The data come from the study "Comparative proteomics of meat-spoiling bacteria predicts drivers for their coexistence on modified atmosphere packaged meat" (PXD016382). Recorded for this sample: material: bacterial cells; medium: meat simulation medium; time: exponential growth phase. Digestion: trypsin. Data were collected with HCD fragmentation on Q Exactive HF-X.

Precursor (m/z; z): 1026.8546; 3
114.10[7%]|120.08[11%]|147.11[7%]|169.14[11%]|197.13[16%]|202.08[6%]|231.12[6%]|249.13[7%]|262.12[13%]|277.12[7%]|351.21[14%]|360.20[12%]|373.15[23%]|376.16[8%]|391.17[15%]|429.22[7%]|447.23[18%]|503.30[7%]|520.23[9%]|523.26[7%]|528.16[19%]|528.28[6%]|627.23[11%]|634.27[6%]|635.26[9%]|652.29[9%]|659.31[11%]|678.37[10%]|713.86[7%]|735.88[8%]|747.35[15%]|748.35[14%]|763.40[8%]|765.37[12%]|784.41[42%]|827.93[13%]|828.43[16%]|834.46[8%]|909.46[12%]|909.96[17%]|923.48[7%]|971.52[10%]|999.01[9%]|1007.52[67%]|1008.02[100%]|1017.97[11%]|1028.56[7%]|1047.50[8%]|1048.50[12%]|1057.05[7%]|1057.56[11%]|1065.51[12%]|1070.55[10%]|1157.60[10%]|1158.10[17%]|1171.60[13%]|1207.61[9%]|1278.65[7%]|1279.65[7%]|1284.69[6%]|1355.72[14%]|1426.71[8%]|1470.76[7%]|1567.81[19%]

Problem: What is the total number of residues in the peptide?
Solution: 27 residues long.

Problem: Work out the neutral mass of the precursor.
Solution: Multiplying (m/z − 1.00728) by 3 gives a neutral mass of 3077.542 Da.

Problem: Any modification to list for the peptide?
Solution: Yes. Modification list: deamidation on N15.

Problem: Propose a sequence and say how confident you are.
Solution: EFNFNISNVPVYSPN[Deamidated]AIAEHSMIQLSR
Estimated confidence: 99%
Not ruled out: none in contention

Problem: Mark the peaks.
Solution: 503.30 = y(4); 834.46 = y(7) +SMI; 971.52 = y(8) +H; 1171.60 = y(10) +AE; 1284.69 = y(11) +I; 1355.72 = y(12) +A; 678.37 = y(12) 2+; 1470.76 = y(13) +N[Deamidated]; 735.88 = y(13) 2+; 1567.81 = y(14) +P; 784.41 = y(14) 2+; 827.93 = y(15) 2+ +S; 909.46 = y(16) 2+ +Y; 1007.52 = y(18) 2+ +PV; 1057.05 = y(19) 2+ +V; 1157.60 = y(21) 2+ +SN; 277.12 = b(2) +EF; 391.17 = b(3) +N; 652.29 = b(5) +FN; 765.37 = b(6) +I; 1065.51 = b(9) +SNV; 999.01 = y(18)-NH3 2+; 373.15 = b(3)-H2O; 520.23 = b(4)-H2O; 634.27 = b(5)-H2O; 635.26 = b(5)-NH3; 747.35 = b(6)-H2O; 748.35 = b(6)-NH3; 1047.50 = b(9)-H2O; 1048.50 = b(9)-NH3; 249.13 = a(2); 169.14 = VP-CO internal; 197.13 = VP internal; 202.08 = SN internal; 262.12 = FN internal; 360.20 = PVY internal; 376.16 = NFN internal; 429.22 = NISN internal; 447.23 = PVYS internal; 659.31 = PVYSPN[Deamidated] internal; 120.08 = F immonium; 828.43 = y(15) 2+ M+1; 909.96 = y(16) 2+ M+1; 1008.02 = y(18) 2+ M+1; 1057.56 = y(19) 2+ M+1; 1158.10 = y(21) 2+ M+1

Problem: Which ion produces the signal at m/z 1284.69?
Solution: The peak at m/z 1284.69 is assigned to y(11), which represents the last 11 residues (IAEHSMIQLSR), charge 1+.

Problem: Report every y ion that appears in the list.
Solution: y4, y7, y8, y10, y11, y12, y13, y14, y15, y16, y18, y19 and y21.